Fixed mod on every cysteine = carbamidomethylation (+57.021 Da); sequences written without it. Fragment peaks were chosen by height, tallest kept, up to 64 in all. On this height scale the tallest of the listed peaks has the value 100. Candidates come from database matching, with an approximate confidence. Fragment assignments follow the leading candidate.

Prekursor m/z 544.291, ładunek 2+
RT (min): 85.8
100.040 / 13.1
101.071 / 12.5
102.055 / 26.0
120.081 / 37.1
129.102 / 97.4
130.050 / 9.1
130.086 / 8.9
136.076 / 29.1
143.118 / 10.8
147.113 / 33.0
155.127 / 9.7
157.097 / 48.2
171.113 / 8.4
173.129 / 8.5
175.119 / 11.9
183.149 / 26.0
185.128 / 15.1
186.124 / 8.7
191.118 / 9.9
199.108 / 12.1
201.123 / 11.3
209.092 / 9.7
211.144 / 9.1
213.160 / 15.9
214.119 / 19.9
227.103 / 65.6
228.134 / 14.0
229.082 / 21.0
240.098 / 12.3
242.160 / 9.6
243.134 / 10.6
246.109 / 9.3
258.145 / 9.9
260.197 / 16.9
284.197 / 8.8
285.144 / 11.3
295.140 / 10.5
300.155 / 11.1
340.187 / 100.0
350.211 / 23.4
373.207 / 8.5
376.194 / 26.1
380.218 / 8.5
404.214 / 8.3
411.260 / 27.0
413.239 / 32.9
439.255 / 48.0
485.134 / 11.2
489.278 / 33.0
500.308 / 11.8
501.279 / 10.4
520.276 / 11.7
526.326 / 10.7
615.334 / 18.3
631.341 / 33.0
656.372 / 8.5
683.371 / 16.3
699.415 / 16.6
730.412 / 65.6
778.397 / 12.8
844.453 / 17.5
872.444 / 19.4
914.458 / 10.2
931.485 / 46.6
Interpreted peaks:
mz,ion
147.11,y1
404.21,y3
631.34,y5
730.41,y6
844.45,y7
931.49,y8
157.10,b1
130.09,y1-NH3
258.15,y2-H2O
914.46,y8-NH3
129.10,a1
101.07,immonium Q
102.06,immonium E
Peptide call: (carb)-LSNVNLQEK (99%)
PTMs: carbamylation on the N-terminus | Formula: C45H78N14O17 | Explained intensity: 31% | Backbone bonds with an ion: 6 of 8

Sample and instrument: The sample material stems from Homo sapiens. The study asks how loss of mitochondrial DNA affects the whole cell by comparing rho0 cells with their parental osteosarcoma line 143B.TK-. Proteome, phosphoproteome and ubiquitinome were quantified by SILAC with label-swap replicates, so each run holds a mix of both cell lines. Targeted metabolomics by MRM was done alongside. Proteins were proteolysed with trypsin. How were the ions fragmented? By HCD.